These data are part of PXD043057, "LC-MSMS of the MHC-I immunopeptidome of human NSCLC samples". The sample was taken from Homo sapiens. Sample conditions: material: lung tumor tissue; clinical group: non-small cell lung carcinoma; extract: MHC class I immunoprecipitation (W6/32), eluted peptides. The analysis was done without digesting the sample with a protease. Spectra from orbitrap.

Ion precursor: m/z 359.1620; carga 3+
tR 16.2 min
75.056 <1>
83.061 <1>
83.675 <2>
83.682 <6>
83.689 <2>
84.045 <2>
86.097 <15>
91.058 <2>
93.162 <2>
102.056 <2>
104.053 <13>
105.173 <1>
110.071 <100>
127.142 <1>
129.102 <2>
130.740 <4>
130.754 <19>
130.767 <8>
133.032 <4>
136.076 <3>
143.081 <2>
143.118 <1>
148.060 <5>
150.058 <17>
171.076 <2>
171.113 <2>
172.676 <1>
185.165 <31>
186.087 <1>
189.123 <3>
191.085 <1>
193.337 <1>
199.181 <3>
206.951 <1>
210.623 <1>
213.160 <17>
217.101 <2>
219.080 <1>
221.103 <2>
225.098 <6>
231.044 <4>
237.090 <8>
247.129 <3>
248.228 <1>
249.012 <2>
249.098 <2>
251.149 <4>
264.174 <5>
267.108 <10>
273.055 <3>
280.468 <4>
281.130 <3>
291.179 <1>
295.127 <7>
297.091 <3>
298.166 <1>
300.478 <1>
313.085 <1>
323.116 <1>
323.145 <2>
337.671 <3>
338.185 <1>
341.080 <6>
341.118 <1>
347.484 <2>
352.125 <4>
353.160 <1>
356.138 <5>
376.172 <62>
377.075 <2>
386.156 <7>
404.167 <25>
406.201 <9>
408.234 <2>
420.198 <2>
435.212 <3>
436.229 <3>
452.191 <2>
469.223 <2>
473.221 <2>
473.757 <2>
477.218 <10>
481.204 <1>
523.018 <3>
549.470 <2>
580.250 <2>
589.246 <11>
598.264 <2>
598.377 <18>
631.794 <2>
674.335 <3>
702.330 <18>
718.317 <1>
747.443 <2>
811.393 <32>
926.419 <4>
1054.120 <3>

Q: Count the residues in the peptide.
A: It contains 9 residues.

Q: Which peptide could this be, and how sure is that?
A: {"HEHGQLHSM": "99%"}

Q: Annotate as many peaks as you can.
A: 84.045 -> Imm-E-18, 86.097 -> Imm-L/I, 102.056 -> Imm-E, 104.053 -> Imm-M, 110.071 -> Imm-H, 150.058 -> y(1), 186.087 -> int(GQ), 219.080 -> y(2)-18, 225.098 -> int(HS), 237.090 -> y(2), 249.098 -> b(2)-18, 251.149 -> int(LH), 267.108 -> b(2), 295.127 -> b(5)^2, 323.145 -> int(HGQ), 353.160 -> parent-18^3, 356.138 -> y(3)-18, 376.172 -> a(3), 386.156 -> b(3)-18, 404.167 -> b(3), 420.198 -> b(7)^2, 436.229 -> int(HGQL), 452.191 -> int(EHGQ), 469.223 -> y(4)-18, 589.246 -> b(5), 598.264 -> y(5)-17, 674.335 -> a(6), 702.330 -> b(6), 926.419 -> b(8)

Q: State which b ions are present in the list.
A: b2, b3, b5, b6, b7 and b8.

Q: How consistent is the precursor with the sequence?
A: With a calculated m/z of 359.1628, the error comes to -2.2 ppm.

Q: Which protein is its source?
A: Pre-mRNA-processing factor 40 homolog A (PRPF40A, O75400), residues 622 to 630.